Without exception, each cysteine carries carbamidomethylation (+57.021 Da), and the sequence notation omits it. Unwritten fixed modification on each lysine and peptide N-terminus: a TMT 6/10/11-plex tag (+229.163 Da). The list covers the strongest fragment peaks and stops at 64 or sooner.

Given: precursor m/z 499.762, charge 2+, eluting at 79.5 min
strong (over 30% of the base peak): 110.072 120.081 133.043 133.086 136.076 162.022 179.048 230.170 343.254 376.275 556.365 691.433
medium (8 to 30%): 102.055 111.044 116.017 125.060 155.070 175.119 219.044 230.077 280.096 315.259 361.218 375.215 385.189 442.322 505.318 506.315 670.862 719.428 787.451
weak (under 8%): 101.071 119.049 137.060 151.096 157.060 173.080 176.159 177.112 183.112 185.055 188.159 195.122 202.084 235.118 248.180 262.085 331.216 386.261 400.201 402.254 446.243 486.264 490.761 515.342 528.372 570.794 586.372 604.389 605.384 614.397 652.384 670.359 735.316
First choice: IVGGYTC 0.95
Mods: only the fixed ones
Matched intensity: 47%
Cleavages seen: 5 of 6
Specificity: one end was not made by the enzyme
Order not shown by the fragments: none
What each peak is: 133.043 is immonium C(cam) | 136.076 is immonium Y | 179.048 is y1 | 230.170 is cleaved tag | 262.085 is y2-H2O | 280.096 is y2 | 315.259 is a1 | 343.254 is b1 | 442.322 is b2 | 490.761 is prec-H2O^2 | 528.372 is a4 | 556.365 is b4 | 691.433 is a5 | 719.428 is b5

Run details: The specimen is from Canis lupus familiaris. Cerebrospinal fluid proteomes of healthy dogs, dogs with idiopathic epilepsy with or without antiepileptic medication, and dogs with seizures due to structural brain abnormalities were compared. Individual samples were TMT-labelled and multiplexed with a pooled internal standard. Sample conditions: material: cerebrospinal fluid. Proteins were subjected to digestion with trypsin. Spectra were acquired on Q Exactive Plus.